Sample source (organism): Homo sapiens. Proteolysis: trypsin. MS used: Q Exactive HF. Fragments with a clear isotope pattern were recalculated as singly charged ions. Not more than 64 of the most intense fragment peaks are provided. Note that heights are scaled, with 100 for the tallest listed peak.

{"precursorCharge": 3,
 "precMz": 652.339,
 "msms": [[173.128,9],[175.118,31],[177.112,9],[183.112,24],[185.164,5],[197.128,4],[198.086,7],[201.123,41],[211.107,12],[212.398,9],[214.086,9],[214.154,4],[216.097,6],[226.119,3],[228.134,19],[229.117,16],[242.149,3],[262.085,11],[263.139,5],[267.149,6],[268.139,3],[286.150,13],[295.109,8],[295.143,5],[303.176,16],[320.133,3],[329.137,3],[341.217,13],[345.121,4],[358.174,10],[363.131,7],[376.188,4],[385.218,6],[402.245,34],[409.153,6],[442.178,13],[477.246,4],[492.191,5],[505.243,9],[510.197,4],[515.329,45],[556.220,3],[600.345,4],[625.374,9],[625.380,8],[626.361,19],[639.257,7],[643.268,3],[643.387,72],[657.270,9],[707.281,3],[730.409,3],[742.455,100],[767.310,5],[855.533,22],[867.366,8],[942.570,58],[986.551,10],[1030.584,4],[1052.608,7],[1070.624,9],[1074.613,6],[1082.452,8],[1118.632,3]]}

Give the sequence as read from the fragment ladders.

In neutral form, the 3+ precursor at m/z 652.339 has a mass of 1953.995 Da.

y ions, from the C-terminus, starting at water plus a proton (19.018):
y1 175.118: +156.100 = R
y2 303.176: +128.058 = Q
y3 402.245: +99.069 = V
y4 515.329: +113.084 = L/I
y5 643.387: +128.058 = Q
y6 742.455: +99.068 = V
y7 855.533: +113.078 = L/I
y8 942.570: +87.037 = S
y9 1070.624: +128.054 = Q
Last y -> MH+ (whole peptide): 884.38 = unidentified residues

b ladder from the N-terminus, baseline proton = 1.007:
b2 229.117: +228.110 = possibly D + L/I, or E + V, or M + P
b3 376.188: +147.071 = F

Between the cleavages of b 376.188 and y 1070.624, by the precursor mass: 509.20 = unidentified residues

Combined: {228.110}F{509.20}QSLVQLVQR. These steps give only the mass of each gap. Each L may be isoleucine.

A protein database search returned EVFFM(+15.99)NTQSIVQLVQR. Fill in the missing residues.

228.110 Da is EV, whose residues add up to 228.111.
509.20 Da is FM(+15.99)NT, whose residues add up to 509.194.
Whole peptide: calculated 1953.998 Da, measured 1953.995.

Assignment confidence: firm
Peak annotations: y6 = 742.455 | y5 = 643.387 | y8 = 942.570 | y4 = 515.329 | a2 = 201.123 | y3 = 402.245 | y1 = 175.118 | y7 = 855.533 | y5-NH3 = 626.361 | VQ internal = 228.134 | b2 = 229.117 | y2 = 303.176 | y2-NH3 = 286.150 | IVQ internal = 341.217 | FFM(+15.99) internal = 442.178 | b2-H2O = 211.107 | M(+15.99)N internal = 262.085 | b3-H2O = 358.174 | y9 = 1070.624 | b4-H2O = 505.243 | b7-H2O = 867.366 | b9-H2O = 1082.452 | FM(+15.99) internal = 295.109 | M(+15.99)NT internal = 363.131 | NT-H2O internal = 198.086 | y9-H2O = 1052.608 | y3-NH3 = 385.218 | NT internal = 216.097 | FM(+15.99)N internal = 409.153 | FF-CO internal = 267.149 | FF internal = 295.143 | b6-NH3 = 767.310 | M(+15.99)NT-H2O internal = 345.121 | FM(+15.99)NT internal = 510.197 | b3 = 376.188 | QL-CO internal = 214.154 | FFM(+15.99)N internal = 556.220 | QL internal = 242.149